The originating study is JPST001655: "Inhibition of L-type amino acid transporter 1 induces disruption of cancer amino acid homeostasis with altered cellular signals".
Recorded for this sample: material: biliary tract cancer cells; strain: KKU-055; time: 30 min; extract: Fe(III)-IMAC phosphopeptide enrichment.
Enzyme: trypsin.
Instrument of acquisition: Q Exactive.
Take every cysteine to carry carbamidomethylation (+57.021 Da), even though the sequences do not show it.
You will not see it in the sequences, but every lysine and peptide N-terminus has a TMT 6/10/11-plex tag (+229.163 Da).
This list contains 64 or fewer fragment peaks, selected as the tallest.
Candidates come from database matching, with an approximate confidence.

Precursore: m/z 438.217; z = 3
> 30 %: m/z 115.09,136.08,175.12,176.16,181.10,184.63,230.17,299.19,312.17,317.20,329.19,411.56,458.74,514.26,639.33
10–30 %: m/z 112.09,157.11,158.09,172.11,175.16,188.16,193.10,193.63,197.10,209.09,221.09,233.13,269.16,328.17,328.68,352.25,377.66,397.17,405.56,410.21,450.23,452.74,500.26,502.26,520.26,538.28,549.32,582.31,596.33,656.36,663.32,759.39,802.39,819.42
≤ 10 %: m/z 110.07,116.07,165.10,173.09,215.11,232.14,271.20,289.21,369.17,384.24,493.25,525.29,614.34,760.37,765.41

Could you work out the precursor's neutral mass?
With 1.00728 as the proton mass, (m/z − 1.00728) × 3 = 1311.629 Da.

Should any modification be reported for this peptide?
Yes, the peptide has phosphorylation on S1.

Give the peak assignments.
* 175.12 = y1
* 232.14 = y2
* 329.19 = y3
* 165.10 = y3^2
* 656.36 = y7
* 328.68 = y7^2
* 819.42 = y8
* 410.21 = y8^2
* 458.74 = y9^2
* 397.17 = b1
* 157.11 = y1-18
* 158.09 = y1-17
* 215.11 = y2-17
* 312.17 = y3-17
* 525.29 = y5-17
* 582.31 = y6-17
* 639.33 = y7-17
* 802.39 = y8-17
* 450.23 = y9-17^2
* 369.17 = a1
* 405.56 = precursor-98^3
* 328.17 = GGGR internal
* 112.09 = immonium R-17
* 136.08 = immonium Y
* 230.17 = whole tag

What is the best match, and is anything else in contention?
S[+79.9663]PYGGGRPGR (99%)

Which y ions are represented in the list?
y1, y2, y3, y7, y8 and y9.

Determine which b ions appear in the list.
b1.

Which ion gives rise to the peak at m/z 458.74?
m/z 458.74, ion y9^2, the last 9 residues (PYGGGRPGR), charge 2+.